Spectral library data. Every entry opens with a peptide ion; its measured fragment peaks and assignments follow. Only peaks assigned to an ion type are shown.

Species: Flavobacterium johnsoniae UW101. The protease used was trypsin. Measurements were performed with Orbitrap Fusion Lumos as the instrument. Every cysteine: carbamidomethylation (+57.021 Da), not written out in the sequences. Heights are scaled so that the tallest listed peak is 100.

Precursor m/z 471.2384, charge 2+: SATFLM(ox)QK
  101.070|5 (imm. Q)
  120.080|24 (imm. F)
  129.101|49 (y_1-18)
  130.085|15 (y_1-17)
  131.080|100 (a_2)
  147.112|17 (y_1)
  159.075|57 (b_2)
  173.091|6 (int AT)
  221.127|43 (int TF-28)
  231.111|13 (int TF-18)
  242.112|11 (b_3-18)
  249.121|16 (int TF)
  257.159|9 (y_2-18)
  258.143|14 (y_2-17)
  260.122|7 (b_3)
  261.125|11 (int LM(ox))
  275.170|16 (y_2)
  276.099|11 (int M(ox)Q)
  341.681|7 (y_5(2+))
  344.194|7 (int TFL-18)
  358.207|10 (y_3-64)
  362.207|8 (int TFL)
  389.182|6 (b_4-18)
  418.718|10 (y_7-18(2+))
  422.205|33 (y_3)
  462.235|7 (parent-18(2+))
  535.288|72 (y_4)
  618.357|30 (y_5-64)
  682.354|40 (y_5)
  719.404|32 (y_6-64)
  783.401|29 (y_6)
Conf.: 0.99

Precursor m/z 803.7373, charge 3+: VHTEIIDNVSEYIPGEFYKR
  175.118|11 (y_1)
  217.081|5 (int SE)
  231.096|6 (int TE)
  237.133|17 (b_2)
  284.123|6 (int PGE)
  431.189|7 (int PGEF)
  439.225|3 (a_4)
  448.733|7 (y_7(2+))
  467.222|9 (b_4)
  580.306|10 (b_5)
  613.346|9 (y_4)
  693.388|10 (b_6)
  722.346|4 (int PGEFYK)
  799.406|12 (y_6)
  808.416|9 (b_7)
  879.430|8 (y_7-17)
  896.458|100 (y_7)
  904.447|5 (b_8-18)
  922.457|19 (b_8)
  1009.541|9 (y_8)
  1021.529|13 (b_9)
  1090.547|5 (b_10-18)
  1172.600|12 (y_9)
  1219.588|5 (b_11-18)
  1237.597|7 (b_11)
  1388.675|11 (y_11)
Conf.: 0.99

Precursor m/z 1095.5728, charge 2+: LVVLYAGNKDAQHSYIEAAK
  185.164|45 (a_2)
  213.158|100 (b_2)
  218.149|8 (y_2)
  249.158|9 (int LY-28)
  277.153|11 (int LY)
  289.186|17 (y_3)
  312.227|89 (b_3)
  348.190|7 (int LYA)
  376.221|13 (int VLY)
  397.315|10 (a_4)
  400.217|9 (y_4-18)
  418.228|19 (y_4)
  425.310|18 (b_4)
  447.258|10 (int VLYA)
  475.290|7 (int VVLY)
  531.311|12 (y_5)
  588.373|5 (b_5)
  694.374|9 (y_6)
  705.376|5 (b_13(2+))
  739.889|7 (b_14-18(2+))
  748.893|8 (b_14(2+))
  781.406|21 (y_7)
  821.421|5 (b_15-18(2+))
  883.423|7 (y_16(2+))
  918.464|22 (y_8)
  939.969|5 (y_17(2+))
  989.501|5 (y_18(2+))
  1029.503|5 (y_9-17)
  1046.520|5 (y_9)
  1073.594|6 (b_10)
  1087.057|6 (parent-17(2+))
  1117.560|18 (y_10)
  1232.585|16 (y_11)
  1272.690|6 (b_12)
  1360.681|8 (y_12)
  1409.750|5 (b_13)
  1474.720|7 (y_13)
  1531.742|23 (y_14)
  1602.779|25 (y_15)
  1765.842|16 (y_16)
  1878.922|5 (y_17)
Conf.: 0.99